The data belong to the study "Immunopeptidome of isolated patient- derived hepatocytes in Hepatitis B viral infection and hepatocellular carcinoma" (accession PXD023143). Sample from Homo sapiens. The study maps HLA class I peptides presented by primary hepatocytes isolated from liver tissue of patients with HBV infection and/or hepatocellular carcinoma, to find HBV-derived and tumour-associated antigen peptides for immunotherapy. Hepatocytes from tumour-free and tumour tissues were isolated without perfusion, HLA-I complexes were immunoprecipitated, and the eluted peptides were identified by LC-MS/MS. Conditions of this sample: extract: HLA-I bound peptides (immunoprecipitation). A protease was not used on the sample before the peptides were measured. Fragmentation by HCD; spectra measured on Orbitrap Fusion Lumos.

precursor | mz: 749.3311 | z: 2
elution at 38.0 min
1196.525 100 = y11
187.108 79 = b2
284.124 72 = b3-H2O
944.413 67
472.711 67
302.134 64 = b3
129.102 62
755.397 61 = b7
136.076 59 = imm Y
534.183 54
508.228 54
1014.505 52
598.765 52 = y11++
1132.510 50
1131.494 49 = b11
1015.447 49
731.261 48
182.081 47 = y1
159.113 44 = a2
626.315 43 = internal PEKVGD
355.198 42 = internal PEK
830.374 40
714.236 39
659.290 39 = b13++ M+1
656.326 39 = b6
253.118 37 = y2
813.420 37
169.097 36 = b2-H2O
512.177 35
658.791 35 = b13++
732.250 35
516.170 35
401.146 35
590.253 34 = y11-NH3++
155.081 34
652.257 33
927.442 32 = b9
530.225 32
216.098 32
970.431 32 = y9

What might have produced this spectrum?
VSDPEKVGDGM[Oxidation]NAY [very high]